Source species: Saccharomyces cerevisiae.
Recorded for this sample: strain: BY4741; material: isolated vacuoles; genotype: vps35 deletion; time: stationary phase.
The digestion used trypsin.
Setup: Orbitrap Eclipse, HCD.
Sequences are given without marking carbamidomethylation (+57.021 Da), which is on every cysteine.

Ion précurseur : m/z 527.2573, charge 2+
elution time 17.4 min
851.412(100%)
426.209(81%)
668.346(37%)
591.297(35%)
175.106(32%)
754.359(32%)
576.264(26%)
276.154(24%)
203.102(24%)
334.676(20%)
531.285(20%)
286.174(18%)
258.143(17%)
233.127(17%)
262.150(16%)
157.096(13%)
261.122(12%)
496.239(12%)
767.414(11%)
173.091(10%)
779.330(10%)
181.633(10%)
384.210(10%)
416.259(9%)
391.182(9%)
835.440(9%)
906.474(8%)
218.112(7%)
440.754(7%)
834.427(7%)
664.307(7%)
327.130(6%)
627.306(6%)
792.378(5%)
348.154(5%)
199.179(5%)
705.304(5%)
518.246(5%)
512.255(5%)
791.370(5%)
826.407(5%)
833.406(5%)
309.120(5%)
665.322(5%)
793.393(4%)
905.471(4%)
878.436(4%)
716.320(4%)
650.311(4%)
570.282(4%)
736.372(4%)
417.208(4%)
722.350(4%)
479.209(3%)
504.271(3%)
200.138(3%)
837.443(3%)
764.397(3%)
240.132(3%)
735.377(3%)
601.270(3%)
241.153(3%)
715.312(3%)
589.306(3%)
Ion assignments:
y2 +EK: 276.154
y3 +D: 391.182
y5 +SI: 591.297
y6 +Y: 754.359
y7 +P: 851.412
y7++: 426.209
b2 +TT: 203.102
y2-H2O: 258.143
y7-H2O: 833.406
y7-H2O++: 417.208
a2: 175.106
parent-H2O++: 518.246
int(PY-CO): 233.127
int(PY): 261.122
int(PYS): 348.154
int(YSID): 479.209
int(PYSID): 576.264
int(PYSIDE): 705.304
Top candidate: TTPYSIDEK (prob. 0.99)
Modifications: none
Calculated monoisotopic mass: 1052.5026 Da
Share of listed intensity explained: 55%
Cleavages seen: 5 of 8
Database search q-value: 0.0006
Protein match: Lysine-specific permease (LYP1, P32487)